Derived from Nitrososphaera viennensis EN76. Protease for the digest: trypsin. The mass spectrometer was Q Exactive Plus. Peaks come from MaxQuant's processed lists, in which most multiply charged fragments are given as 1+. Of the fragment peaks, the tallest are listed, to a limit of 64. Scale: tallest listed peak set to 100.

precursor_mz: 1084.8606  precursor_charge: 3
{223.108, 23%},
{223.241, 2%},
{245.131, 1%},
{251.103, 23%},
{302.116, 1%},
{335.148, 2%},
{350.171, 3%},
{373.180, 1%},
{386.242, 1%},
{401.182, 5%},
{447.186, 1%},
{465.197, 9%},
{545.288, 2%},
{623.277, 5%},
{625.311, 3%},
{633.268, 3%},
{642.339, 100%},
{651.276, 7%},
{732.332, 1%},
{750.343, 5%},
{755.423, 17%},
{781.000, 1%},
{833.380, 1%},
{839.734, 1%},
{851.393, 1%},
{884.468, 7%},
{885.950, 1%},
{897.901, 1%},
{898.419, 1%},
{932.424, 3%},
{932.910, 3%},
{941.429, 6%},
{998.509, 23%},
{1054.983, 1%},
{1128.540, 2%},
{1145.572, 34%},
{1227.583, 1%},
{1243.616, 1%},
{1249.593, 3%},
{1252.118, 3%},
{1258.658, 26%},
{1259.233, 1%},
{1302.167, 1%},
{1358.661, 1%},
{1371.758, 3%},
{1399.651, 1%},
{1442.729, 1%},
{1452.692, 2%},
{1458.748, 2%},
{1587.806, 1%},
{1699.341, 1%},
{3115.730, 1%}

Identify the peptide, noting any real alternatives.
1. SYVDWVTYQKEHEESILFNEIPPIC(+57.02)R, probability 99%

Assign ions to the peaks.
y2: 335.148
y4: 545.288
y5: 642.339
y6: 755.423
y7: 884.468
y8: 998.509
y9: 1145.572
y10: 1258.658
y13: 1587.806
y20²⁺: 1252.118
b2: 251.103
b3: 350.171
b4: 465.197
b5: 651.276
b6: 750.343
b7: 851.393
b11: 1399.651
b13²⁺: 833.380
b14²⁺: 897.901
y5-NH3: 625.311
y9-NH3: 1128.540
b4-H2O: 447.186
b5-H2O: 633.268
b6-H2O: 732.332
b15-NH3²⁺: 932.910
a2: 223.108
a5: 623.277
int(VDW): 401.182

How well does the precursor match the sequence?
By calculation the m/z is 1084.8605, which means an error of +0.1 ppm.

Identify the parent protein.
Probable translation initiation factor IF-2 (aIF-2, A0A060HQ01), residues 445 to 470.